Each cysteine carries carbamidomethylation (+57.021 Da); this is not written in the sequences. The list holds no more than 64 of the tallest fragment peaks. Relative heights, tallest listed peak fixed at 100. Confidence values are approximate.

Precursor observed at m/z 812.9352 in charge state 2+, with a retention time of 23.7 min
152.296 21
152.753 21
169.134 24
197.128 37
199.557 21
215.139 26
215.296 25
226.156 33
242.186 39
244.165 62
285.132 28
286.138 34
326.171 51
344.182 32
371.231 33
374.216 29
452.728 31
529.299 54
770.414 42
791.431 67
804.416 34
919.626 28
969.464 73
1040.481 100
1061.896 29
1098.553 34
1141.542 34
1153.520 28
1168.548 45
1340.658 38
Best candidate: LKEIEQNGPSR(+0.98)QPK [0.60]; LKEIEQNGPSRQ(+0.98)PK [0.05]
The peaks do not settle the modification site.
Neutral mass: 1623.856 Da
Assignments for the first candidate:
mz,ion
244.17,y2
529.30,y4
770.41,y7
242.19,b2
804.42,prec-17^2
1141.54,y10
371.23,b3
226.16,y2-18

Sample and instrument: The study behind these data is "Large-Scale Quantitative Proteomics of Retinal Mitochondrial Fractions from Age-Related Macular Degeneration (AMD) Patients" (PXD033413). The biological source of the sample is Homo sapiens. Conditions of this sample: material: retinal pigment epithelium, organelle-enriched fraction; clinical group: no AMD (Minnesota Grading System stage 1). Digestion of the proteins employed trypsin. Mass spectrometer: Orbitrap Fusion Lumos.